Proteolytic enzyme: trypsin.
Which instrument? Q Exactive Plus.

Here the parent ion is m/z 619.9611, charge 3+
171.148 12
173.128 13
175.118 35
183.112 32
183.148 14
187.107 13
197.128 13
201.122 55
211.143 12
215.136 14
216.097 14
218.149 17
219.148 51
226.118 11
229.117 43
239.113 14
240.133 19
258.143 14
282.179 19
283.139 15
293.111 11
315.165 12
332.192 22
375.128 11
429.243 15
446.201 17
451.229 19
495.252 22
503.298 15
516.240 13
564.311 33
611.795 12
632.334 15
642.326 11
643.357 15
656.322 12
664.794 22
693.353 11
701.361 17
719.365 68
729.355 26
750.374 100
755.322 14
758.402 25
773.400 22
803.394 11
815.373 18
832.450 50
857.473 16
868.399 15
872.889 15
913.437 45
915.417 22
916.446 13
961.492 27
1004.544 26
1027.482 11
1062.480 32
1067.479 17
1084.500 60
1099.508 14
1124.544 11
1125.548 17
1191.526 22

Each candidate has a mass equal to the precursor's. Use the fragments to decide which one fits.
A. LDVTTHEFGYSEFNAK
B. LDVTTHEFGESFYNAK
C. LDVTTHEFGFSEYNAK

The answer is B, LDVTTHEFGESFYNAK. b and y ion matches: 10 for A, 12 for B and 10 for C.

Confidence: 0.99
Fragment annotation: 218.149 y2 +AK, 332.192 y3 +N, 495.252 y4 +Y, 642.326 y5 +F, 729.355 y6 +S, 915.417 y8 +GE, 1062.480 y9 +F, 1191.526 y10 +E, 664.794 y11 2+ +H, 815.373 y14 2+ +VTT, 872.889 y15 2+ +D, 229.117 b2 +LD, 315.165 y3-NH3, 201.122 a2